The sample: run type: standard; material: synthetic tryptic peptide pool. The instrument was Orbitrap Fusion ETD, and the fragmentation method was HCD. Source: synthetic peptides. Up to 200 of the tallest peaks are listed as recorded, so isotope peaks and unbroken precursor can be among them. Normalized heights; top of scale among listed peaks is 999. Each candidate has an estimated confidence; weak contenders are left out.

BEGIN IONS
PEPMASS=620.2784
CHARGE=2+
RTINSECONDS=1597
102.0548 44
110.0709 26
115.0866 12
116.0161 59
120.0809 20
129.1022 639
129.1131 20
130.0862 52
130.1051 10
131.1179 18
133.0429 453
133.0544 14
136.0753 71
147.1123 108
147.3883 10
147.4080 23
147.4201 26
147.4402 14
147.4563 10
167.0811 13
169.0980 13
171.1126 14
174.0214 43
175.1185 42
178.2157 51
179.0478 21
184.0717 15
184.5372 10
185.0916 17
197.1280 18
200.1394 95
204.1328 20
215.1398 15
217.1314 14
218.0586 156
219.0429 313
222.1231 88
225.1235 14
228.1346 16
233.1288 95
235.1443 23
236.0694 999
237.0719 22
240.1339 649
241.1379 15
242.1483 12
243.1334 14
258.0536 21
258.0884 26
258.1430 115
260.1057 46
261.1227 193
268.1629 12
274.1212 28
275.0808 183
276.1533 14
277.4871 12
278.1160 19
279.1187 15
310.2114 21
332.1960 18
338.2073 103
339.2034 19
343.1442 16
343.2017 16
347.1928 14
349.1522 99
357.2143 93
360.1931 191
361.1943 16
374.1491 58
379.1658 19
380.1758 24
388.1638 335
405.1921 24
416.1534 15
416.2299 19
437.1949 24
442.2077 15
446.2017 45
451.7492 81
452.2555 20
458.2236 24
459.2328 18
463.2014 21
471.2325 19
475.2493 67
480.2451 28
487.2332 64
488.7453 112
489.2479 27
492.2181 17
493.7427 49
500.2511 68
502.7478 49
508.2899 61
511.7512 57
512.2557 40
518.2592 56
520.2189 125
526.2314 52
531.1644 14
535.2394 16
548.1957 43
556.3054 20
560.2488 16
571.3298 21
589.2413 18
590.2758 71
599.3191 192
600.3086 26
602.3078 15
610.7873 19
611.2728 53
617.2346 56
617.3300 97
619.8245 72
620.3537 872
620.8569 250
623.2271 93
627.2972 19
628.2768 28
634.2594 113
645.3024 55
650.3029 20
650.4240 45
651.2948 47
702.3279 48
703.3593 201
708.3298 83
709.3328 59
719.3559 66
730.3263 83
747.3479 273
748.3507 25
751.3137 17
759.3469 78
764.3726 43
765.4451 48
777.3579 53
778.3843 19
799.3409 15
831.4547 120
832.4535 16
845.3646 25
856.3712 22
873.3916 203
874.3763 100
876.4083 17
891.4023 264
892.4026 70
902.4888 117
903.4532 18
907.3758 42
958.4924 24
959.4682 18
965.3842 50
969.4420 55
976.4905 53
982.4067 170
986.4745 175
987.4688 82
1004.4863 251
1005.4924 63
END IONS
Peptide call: EKPYVC(+57.02)NLC(+57.02)G
Match confidence: tentative
Alternative assignments: EKPYVC(+57.02)NIC(+57.02)G (tentative)
The sequence fits with Ile and with Leu.
Fragment ions (best match):
| m/z | ion |
|---|---|
| 236.07 | y2 |
| 240.13 | b2-H2O |
| 133.04 | imm. C(cam) |
| 388.16 | int(C(+57.02)NL) |
| 747.35 | int(PYVC(+57.02)NL) |
| 891.40 | b7 |
| 1004.49 | b8 |
| 873.39 | b7-H2O |
| 599.32 | b5-H2O |
| 360.19 | int(PYV) |
| 986.47 | b8-H2O |
| 982.41 | y8 |
| 218.06 | y2-H2O |
| 520.22 | int(PYVC(+57.02)) |
| 258.14 | b2 |
| 634.26 | int(PYVC(+57.02)N) |
| 874.38 | b7-NH3 |
| 349.15 | y3 |
| 617.33 | b5 |
| 623.23 | y5 |
| 987.47 | b8-H2O isotope |
| 759.35 | b6-H2O |
| 136.08 | imm. Y |
| 892.40 | b7 isotope |
| 500.25 | b4-H2O |
| 487.23 | int(VC(+57.02)NL) |
| 1005.49 | b8 isotope |
| 374.15 | int(VC(+57.02)N) |
| 518.26 | b4 |
| 611.27 | precursor-H2O^2+ |
| 777.36 | b6 |
| 976.49 | a8 |
| 965.38 | y8-NH3 |
| 493.74 | b8-H2O^2+ |
| 502.75 | b8^2+ |
| 446.20 | b7^2+ |
| 102.05 | a1 |
| 548.20 | int(C(+57.02)NLC(+57.02)) |
| 600.31 | b5-NH3 |
| 748.35 | int(PYVC(+57.02)NL) isotope |
| 437.19 | b7-H2O^2+ |
| 380.18 | b6-H2O^2+ |
| 237.07 | y2 isotope |
| 463.20 | y4 |
| 361.19 | int(PYV) isotope |
| 241.14 | b2-H2O isotope |